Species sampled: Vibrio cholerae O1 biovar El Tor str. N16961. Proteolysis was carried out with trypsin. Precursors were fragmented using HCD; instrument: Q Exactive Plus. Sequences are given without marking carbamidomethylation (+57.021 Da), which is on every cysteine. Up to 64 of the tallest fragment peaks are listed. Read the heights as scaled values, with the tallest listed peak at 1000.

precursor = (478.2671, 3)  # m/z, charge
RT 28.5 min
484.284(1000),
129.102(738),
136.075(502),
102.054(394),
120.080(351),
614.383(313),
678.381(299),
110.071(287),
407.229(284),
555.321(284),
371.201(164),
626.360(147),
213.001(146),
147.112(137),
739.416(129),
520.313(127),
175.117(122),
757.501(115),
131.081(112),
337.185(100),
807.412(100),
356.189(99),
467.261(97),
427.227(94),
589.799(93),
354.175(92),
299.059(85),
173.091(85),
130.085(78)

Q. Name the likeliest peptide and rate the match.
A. KAGNIAAEGTIM[+15.9949]IK, probability 99%

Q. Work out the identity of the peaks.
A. 147.112 -> y1, 407.229 -> y3, 520.313 -> y4, 678.381 -> y6, 371.201 -> b4, 484.284 -> b5, 555.321 -> b6, 626.360 -> b7, 129.102 -> y1-H2O, 130.085 -> y1-NH3, 614.383 -> y6-CH4SO, 120.080 -> b3-H2O++, 354.175 -> b4-NH3, 467.261 -> b5-NH3, 356.189 -> int. AGNI, 102.054 -> E immonium

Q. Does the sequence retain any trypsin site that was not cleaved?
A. The sequence shows 1: after K1.

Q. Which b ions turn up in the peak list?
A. b4, b5, b6 and b7.